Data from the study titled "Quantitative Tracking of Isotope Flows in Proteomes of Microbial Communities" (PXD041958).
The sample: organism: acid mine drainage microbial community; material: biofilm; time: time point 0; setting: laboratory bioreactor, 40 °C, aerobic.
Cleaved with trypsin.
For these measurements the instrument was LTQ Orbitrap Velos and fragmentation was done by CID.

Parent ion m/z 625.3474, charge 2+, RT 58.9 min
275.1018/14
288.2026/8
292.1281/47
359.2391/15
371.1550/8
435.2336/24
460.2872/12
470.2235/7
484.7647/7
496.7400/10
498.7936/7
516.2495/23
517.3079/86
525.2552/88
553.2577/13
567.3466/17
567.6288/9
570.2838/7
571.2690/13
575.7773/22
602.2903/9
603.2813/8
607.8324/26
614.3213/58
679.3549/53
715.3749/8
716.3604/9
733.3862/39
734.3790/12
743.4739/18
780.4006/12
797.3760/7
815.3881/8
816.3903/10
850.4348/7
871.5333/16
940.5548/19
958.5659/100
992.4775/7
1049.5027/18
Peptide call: YQSQLIGTAIR (very strong, 99%)
Mass error: -1.9 ppm | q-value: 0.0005 | Measured neutral mass: 1248.680 Da | Order not fixed by the main ion series: Y1-Q2, I10-R11
Peak labels: [(288.2026, "y2"), (359.2391, "y3"), (460.2872, "y4"), (517.3079, "y5"), (743.4739, "y7"), (871.5333, "y8"), (958.5659, "y9"), (292.1281, "b2"), (733.3862, "b6"), (940.5548, "y9-H2O"), (275.1018, "b2-NH3"), (602.2903, "b5-H2O"), (603.2813, "b5-NH3"), (715.3749, "b6-H2O"), (716.3604, "b6-NH3")]